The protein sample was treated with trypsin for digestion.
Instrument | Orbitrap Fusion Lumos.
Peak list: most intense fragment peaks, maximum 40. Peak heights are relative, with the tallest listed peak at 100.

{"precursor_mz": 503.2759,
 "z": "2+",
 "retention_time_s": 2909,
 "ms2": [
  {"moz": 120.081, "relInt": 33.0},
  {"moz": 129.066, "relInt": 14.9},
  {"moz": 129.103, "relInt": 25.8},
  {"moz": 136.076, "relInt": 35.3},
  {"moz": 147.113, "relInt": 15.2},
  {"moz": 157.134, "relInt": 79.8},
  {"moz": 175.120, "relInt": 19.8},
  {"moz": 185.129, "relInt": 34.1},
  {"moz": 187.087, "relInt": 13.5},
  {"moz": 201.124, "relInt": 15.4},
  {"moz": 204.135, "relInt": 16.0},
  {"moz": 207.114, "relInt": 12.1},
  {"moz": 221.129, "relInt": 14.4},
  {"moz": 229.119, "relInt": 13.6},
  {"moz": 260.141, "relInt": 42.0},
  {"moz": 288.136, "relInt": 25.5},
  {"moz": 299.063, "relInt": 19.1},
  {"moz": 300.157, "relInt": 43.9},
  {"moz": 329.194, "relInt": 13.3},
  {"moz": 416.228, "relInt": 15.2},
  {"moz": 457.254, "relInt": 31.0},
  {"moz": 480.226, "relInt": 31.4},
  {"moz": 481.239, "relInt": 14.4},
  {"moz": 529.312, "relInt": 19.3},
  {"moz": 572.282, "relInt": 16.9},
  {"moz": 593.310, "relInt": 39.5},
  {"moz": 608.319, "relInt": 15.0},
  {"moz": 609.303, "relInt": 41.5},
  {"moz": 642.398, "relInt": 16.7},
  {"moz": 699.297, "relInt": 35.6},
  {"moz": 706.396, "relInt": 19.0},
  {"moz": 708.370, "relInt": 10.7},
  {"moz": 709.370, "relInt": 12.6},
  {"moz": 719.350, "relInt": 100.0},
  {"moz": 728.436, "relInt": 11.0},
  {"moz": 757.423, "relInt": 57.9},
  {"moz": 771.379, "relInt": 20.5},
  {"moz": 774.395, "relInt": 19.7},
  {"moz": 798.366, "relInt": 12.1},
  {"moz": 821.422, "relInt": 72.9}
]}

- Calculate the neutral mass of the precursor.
  In daltons, 1004.537, from (m/z − 1.00728) × 2.

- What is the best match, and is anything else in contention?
  ALDLIM[Oxidation]TGR
Assignment confidence: confident

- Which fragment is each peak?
  a2 at 157.134 | y7 at 821.422 | y7-CH4SO at 757.423 | b3 at 300.157 | y5 at 593.310 | b2 at 185.129 | y4 at 480.226 | y1 at 175.120 | y5-CH4SO at 529.312 | y6 at 706.396 | y6-CH4SO at 642.398 | y4-CH4SO at 416.228

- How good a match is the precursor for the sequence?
  From the calculated m/z, 503.2735, an error of +4.7 ppm follows.